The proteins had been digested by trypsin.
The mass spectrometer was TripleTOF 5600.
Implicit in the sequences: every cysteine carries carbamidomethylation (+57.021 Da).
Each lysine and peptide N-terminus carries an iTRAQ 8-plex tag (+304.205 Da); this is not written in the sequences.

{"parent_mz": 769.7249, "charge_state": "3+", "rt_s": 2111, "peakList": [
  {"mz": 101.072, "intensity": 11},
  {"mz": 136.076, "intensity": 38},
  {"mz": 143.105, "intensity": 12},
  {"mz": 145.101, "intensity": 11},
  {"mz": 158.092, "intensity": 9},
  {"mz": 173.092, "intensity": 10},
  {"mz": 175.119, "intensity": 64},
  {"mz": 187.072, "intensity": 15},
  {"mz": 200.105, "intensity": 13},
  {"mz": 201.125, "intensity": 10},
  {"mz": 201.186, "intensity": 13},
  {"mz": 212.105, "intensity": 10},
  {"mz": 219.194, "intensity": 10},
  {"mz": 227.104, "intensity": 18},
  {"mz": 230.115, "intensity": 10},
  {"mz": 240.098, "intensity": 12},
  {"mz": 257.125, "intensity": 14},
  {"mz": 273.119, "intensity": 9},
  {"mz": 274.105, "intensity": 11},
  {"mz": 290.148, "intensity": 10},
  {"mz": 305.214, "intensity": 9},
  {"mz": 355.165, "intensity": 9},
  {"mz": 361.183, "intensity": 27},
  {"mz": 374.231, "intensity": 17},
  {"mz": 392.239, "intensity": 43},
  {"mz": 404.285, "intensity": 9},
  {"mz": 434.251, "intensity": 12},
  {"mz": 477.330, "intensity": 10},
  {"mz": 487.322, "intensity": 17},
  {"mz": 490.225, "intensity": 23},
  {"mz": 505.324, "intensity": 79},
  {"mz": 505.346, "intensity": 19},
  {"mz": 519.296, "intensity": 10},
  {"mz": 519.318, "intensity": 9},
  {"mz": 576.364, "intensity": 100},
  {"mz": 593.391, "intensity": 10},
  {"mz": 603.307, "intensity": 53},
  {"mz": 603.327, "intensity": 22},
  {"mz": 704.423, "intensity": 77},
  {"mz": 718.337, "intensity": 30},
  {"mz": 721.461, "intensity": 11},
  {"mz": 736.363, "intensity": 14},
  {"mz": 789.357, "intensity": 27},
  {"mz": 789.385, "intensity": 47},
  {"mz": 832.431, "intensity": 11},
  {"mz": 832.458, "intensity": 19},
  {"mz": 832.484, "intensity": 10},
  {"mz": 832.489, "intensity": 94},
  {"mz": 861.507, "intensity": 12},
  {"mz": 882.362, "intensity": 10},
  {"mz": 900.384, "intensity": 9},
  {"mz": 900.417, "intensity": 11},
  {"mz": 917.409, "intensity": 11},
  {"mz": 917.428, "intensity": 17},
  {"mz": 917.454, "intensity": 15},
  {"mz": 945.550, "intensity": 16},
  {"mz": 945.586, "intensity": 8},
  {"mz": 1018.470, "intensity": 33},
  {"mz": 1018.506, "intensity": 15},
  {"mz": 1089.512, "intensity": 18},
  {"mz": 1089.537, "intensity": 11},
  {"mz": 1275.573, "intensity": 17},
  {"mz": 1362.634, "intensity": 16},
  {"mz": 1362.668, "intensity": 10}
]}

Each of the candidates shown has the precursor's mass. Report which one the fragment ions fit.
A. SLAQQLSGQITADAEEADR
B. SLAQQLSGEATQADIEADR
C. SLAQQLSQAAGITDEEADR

B

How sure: very high, 99%
Fragment assignments: 576.36 [b3]; 505.32 [b2]; 704.42 [b4]; 175.12 [y1]; 603.31 [y5]; 789.39 [y7]; 392.24 [b1]; 1018.47 [y9]; 718.34 [y6]; 361.18 [y3]; 490.23 [y4]; 1089.51 [y10]; 917.43 [y8]; 1275.57 [y12]; 487.32 [b2-H2O]; 945.55 [b6]; 1362.63 [y13]; 187.07 [internal GE]; 257.13 [internal QQ]; 200.11 [internal AQ]; 900.42 [y8-NH3]; 274.11 [internal SGE]; 101.07 [imm Q]; 477.33 [a2]; 290.15 [y2]; 230.12 [internal TQ]; 832.48 [b5]; 173.09 [internal AT]; 201.13 [internal LS]; 158.09 [y1-NH3]; 273.12 [y2-NH3]; 305.21 [tag ion]